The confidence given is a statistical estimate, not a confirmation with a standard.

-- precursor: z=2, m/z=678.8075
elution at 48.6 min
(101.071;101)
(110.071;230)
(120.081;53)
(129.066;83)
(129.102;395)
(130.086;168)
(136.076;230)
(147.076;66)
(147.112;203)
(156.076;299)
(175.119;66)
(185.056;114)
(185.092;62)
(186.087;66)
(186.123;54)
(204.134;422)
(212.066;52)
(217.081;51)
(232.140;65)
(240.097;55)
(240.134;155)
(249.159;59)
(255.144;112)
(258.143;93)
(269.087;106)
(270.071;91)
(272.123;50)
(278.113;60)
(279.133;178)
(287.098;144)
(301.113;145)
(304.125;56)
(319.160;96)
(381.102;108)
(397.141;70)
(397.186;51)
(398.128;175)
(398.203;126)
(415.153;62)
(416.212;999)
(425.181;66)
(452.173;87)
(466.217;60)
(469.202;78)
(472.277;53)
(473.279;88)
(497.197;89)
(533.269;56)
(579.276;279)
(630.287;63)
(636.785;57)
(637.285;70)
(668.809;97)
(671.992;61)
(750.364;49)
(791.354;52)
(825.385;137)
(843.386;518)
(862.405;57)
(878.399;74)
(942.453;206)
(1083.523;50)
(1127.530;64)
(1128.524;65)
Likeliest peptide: NN(deam)GQVYTYPDGK 98%
Modified residues: deamidation on N2
Bonds covered: 9 of 11
Protein match: MBT domain-containing protein 1 (MBTD1, Q05BQ5)
Position in protein: 37-48
Precursor neutral mass: 1355.600 Da
Order taken from the database: N1-N2, Y6-T7
Peak labels:
imm. Q: 101.071
y1-H2O: 129.102
y1-NH3: 130.086
imm. Y: 136.076
y1: 147.112
GQ internal: 186.087
y2-H2O: 186.123
y2: 204.134
b2-H2O: 212.066
b3-H2O: 269.087
b3-NH3: 270.071
b3: 287.098
N(deam)GQ internal: 301.113
y3: 319.160
b4-H2O: 397.141
b4-NH3: 398.128
y4-H2O: 398.203
b4: 415.153
y4: 416.212
b5-NH3: 497.197
y5: 579.276
y7: 843.386
y8: 942.453
y10: 1127.530
y10 M+1: 1128.524

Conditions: The biological source of the sample is Homo sapiens. The sample: strain: K562; treatment: none (nuclear proteome); extract: nuclear extract, FASP digest; method: label-free, SAX fractionation; fraction: SAX pH 8. Enzyme: trypsin. The fragments were produced by HCD.